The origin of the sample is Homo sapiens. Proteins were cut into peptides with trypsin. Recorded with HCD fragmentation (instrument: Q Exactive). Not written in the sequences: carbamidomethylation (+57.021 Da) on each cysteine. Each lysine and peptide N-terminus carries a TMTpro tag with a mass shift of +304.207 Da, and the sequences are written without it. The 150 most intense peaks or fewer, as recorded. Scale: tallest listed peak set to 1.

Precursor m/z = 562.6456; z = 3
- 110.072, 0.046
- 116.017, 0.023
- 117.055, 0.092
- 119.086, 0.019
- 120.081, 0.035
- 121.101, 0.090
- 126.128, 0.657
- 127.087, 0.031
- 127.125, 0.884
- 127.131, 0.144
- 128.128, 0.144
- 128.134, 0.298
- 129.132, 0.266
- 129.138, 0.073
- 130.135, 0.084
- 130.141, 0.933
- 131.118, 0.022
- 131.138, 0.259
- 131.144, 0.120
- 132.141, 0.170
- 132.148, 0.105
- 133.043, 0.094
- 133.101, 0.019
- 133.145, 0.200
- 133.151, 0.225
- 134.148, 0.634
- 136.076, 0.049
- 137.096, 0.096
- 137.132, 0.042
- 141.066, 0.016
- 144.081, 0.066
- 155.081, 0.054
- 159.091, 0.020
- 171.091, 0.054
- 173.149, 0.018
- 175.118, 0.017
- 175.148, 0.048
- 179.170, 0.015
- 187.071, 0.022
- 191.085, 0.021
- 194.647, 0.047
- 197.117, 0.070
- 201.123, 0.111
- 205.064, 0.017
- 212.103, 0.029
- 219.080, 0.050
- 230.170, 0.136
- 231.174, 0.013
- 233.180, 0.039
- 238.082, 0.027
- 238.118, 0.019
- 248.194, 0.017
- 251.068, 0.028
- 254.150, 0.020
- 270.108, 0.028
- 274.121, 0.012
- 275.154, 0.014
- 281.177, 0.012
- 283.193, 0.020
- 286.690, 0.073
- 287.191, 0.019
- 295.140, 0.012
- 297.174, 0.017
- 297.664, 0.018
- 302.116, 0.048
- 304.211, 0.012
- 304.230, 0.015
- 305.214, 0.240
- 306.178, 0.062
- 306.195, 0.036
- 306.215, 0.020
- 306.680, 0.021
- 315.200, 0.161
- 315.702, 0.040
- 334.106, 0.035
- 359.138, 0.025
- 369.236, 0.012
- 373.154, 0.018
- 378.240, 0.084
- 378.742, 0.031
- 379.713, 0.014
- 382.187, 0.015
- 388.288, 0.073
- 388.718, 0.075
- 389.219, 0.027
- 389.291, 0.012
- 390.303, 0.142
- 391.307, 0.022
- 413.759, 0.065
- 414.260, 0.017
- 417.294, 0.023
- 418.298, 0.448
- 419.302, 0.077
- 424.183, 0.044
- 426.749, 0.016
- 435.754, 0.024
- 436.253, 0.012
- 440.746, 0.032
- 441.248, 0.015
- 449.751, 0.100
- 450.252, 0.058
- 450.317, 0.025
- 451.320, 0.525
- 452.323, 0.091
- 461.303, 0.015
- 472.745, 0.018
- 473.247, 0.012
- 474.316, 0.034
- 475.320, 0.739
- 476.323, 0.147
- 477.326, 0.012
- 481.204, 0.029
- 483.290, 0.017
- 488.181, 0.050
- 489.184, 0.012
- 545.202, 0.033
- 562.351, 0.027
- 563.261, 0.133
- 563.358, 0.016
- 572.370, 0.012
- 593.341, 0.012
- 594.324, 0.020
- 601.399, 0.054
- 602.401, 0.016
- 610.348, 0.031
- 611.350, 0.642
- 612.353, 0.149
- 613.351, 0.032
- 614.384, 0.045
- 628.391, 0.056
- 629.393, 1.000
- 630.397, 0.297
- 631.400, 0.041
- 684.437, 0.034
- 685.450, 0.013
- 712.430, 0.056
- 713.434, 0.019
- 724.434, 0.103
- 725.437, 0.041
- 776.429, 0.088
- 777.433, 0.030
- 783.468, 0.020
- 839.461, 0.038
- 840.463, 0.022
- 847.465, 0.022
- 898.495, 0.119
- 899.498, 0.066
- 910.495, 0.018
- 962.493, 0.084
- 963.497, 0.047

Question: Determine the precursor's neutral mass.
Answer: 1684.915 Da. Working: subtract the proton mass 1.00728 from the m/z, then multiply by 3.

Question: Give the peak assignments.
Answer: y1 +K = 451.320, y2 +C = 611.350, y2^2+ = 306.178, y3 +I = 724.434, y4 +D = 839.461, y5 +A = 910.495, b1 +L = 418.298, b2 +G = 475.320, b3 +P = 572.370, b4 +G = 629.393, b5 +M[+15.9949] = 776.429, b6 +A = 847.465, b7 +D = 962.493, y2-H2O = 593.341, y2-NH3 = 594.324, y2-NH3^2+ = 297.664, b5-CH4SO = 712.430, b6-CH4SO = 783.468, b7-CH4SO = 898.495, a1 = 390.303, a4 = 601.399, internal GP-CO = 127.087, internal GP = 155.081, internal AD = 187.071, internal M[+15.9949]A-CO = 191.085, internal GM[+15.9949] = 205.064, internal GPG = 212.103, internal M[+15.9949]A = 219.080, internal IC = 274.121, internal PGM[+15.9949] = 302.116, internal M[+15.9949]AD = 334.106, internal GPGM[+15.9949] = 359.138, internal PGM[+15.9949]A = 373.154, internal PGM[+15.9949]AD = 488.181, immonium C(cam) = 133.043, cleaved tag = 305.214, reporter = 126.128, reporter = 127.125, reporter = 127.131, reporter = 128.128, reporter = 128.134, reporter = 129.132, reporter = 129.138, reporter = 130.135, reporter = 130.141, reporter = 131.138, reporter = 131.144, reporter = 132.141, reporter = 132.148, reporter = 133.145, reporter = 133.151, reporter = 134.148, cleaved tag M+1 = 306.215, y2^2+ M+1 = 306.680, a1 M+1 = 391.307, b1 M+1 = 419.302, y1 M+1 = 452.323, b2 M+1 = 476.323, b2 M+2 = 477.326, internal PGM[+15.9949]AD M+1 = 489.184, a4 M+1 = 602.401, y2 M+1 = 612.353, y2 M+2 = 613.351, b4 M+1 = 630.397, b4 M+2 = 631.400, b5-CH4SO M+1 = 713.434, y3 M+1 = 725.437, b5 M+1 = 777.433, y4 M+1 = 840.463, b7-CH4SO M+1 = 899.498, b7 M+1 = 963.497

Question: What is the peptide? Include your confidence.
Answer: LGPGM[+15.9949]ADICK
ID confidence: 0.99

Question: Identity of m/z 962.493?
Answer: The ion b7 accounts for m/z 962.493: the first 7 residues (LGPGMAD), charge 1+.

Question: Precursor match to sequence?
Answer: Since the calculated m/z is 562.6452, the error works out to +0.7 ppm.